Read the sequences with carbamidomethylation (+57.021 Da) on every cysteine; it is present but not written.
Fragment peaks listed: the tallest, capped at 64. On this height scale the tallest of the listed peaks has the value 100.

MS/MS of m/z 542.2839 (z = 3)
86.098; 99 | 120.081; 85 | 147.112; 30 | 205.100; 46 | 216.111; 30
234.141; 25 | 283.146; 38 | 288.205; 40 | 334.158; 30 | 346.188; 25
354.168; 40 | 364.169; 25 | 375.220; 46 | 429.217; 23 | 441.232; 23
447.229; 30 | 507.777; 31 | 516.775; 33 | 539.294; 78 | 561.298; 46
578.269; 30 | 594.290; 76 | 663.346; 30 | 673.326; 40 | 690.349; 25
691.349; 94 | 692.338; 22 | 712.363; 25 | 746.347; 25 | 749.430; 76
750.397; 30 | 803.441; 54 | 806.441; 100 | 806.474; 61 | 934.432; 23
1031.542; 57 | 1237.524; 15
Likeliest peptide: FGFELPQGPLGTSFK (confidence 90%)
Molecular formula: C78H113N17O21
Precursor mass error: +0.1 ppm
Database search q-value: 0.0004
Protein's organism: Homo sapiens
Order not fixed by the main ion series: F1-G2, F3-L5, P9-F14
Ion assignments:
m/z 86.10: Imm-L/I
m/z 120.08: Imm-F
m/z 147.11: y1
m/z 205.10: b2
m/z 334.16: b3-H2O
m/z 375.22: y7 2+
m/z 594.29: b5
m/z 673.33: b6-H2O
m/z 691.35: b6
m/z 749.43: y7
m/z 806.44: y8
m/z 1031.54: y10

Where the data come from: The sample material stems from Homo sapiens. Experimental condition: material: induced pluripotent stem cells; strain: 32R1-P32. Enzymatic digestion was performed using trypsin. Acquisition was done on TripleTOF 5600.